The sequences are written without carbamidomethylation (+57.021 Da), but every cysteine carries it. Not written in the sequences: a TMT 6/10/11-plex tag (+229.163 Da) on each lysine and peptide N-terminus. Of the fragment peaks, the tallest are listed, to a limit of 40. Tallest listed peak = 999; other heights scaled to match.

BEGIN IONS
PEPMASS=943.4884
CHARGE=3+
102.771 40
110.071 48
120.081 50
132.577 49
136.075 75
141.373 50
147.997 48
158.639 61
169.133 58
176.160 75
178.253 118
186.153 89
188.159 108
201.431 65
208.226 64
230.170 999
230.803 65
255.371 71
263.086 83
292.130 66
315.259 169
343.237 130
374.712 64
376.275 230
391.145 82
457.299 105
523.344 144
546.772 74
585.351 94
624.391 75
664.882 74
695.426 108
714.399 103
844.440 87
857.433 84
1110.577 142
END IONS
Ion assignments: 376.275 (y1 +K), 523.344 (y2 +F), 624.391 (y3 +T), 695.426 (y4 +A), 457.299 (b2 +IN), 585.351 (b3 +Q), 714.399 (b4 +E), 857.433 (b12^2), 1110.577 (b7-NH3), 315.259 (a1), 391.145 (int(QMM)), 120.081 (imm. F), 136.075 (imm. Y), 230.170 (whole tag)
Candidate: INQEEQRPVQMMYQEATFK 90%
Modified residues: only the fixed ones | Molecular formula: C118[13C]8H200N30[15N]2O37S2 | Precursor mass error: +1.1 ppm | Share of listed intensity explained: 61% | Bond coverage: 8 of 18 | Protein match: Serpin B9 (SERPINB9, P50453) | Position in protein: 187-205 | Measured neutral mass: 2827.443 Da | Order not shown by the fragments: I1-N2, E5-M12, Y13-E15

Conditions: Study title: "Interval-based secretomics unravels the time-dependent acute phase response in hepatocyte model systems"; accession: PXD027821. Taxonomy: Homo sapiens. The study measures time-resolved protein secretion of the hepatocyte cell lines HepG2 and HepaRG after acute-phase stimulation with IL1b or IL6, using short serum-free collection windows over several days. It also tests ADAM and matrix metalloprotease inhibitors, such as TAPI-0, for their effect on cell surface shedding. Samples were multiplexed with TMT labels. Recorded for this sample: material: secretome (cell culture supernatant). The sample was digested using trypsin. Acquired on Q Exactive.